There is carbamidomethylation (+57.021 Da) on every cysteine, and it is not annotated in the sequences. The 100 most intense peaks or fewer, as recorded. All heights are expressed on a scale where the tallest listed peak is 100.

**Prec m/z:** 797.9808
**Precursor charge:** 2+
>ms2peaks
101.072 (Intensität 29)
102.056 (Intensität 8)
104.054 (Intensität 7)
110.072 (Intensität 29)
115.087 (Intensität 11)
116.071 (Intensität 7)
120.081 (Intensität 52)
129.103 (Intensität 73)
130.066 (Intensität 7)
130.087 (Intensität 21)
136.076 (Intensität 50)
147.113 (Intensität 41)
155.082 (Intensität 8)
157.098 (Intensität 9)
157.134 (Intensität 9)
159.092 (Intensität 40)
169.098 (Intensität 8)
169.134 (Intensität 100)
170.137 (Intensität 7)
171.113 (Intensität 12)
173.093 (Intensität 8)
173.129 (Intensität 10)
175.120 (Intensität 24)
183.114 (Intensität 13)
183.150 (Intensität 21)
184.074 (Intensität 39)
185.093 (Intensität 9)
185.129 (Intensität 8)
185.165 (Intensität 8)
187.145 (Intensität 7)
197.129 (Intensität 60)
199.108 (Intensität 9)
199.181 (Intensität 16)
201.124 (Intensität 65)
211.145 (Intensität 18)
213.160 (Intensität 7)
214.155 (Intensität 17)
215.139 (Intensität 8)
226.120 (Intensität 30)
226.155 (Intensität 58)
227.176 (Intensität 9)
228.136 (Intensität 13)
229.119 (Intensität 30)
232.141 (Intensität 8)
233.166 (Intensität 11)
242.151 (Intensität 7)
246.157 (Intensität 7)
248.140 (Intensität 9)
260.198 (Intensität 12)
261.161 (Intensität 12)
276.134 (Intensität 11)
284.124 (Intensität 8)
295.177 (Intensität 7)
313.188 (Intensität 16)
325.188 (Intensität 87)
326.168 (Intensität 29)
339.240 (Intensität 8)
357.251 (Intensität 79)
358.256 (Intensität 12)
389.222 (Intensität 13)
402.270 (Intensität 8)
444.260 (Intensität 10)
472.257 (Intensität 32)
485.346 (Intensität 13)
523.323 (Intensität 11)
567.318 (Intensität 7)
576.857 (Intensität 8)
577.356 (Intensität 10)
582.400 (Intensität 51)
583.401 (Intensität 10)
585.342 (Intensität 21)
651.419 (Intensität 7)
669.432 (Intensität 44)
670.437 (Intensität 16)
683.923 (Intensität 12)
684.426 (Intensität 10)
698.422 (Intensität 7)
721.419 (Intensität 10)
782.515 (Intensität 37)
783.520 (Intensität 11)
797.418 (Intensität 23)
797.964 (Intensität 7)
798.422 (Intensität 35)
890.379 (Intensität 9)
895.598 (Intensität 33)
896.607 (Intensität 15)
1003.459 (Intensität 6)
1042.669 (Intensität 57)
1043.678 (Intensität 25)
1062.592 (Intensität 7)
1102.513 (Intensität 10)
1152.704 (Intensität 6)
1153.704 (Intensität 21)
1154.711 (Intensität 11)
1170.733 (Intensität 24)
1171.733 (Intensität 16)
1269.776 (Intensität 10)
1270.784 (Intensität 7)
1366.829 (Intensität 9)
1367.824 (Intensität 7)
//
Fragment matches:
mz,ion
147.113,y1+ +K
260.198,y2+ +L
357.251,y3+ +P
485.346,y4+ +K
582.400,y5+ +P
669.432,y6+ +S
782.515,y7+ +L
895.598,y8+ +L
1042.669,y9+ +F
1170.733,y10+ +Q
683.923,y12++ +PV
229.119,b2+ +DL
326.168,b3+ +P
129.103,y1-H2O+
130.087,y1-NH3+
339.240,y3-H2O+
651.419,y6-H2O+
1153.704,y10-NH3+
576.857,y10-H2O++
577.356,y10-NH3++
201.124,a2+
295.177,int(SPK-H2O)
313.188,int(SPK)
325.188,int(PVQ)
389.222,int(QFL)
472.257,int(PVQF)
585.342,int(PVQFL)
698.422,int(PVQFLL)
101.072,immonium Q
120.081,immonium F
358.256,y3+ iso1
583.401,y5+ iso1
670.437,y6+ iso1
684.426,y12++ iso1
783.520,y7+ iso1
896.607,y8+ iso1
1043.678,y9+ iso1
1154.711,y10-NH3+ iso1
1171.733,y10+ iso1
Possible peptides:
#1 DLPVQFLLSPKPLK (0.99)
Chemical formula: C77H127N17O19 | Source protein: Oligosaccharyltransferase subunit ribophorin II (NCU11248, A7UW84)

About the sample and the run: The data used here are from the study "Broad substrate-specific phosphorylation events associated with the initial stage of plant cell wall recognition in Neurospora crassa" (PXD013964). The analysed material came from Neurospora crassa. Sample details: strain: FGSC 2489; genotype: wild type; medium: Vogel's salts, pre-grown on 2% sucrose; treatment: cellobiose; dose: 0.5%; time: 2 minute. Digestion enzyme: trypsin. Mass spectrometer: Q Exactive.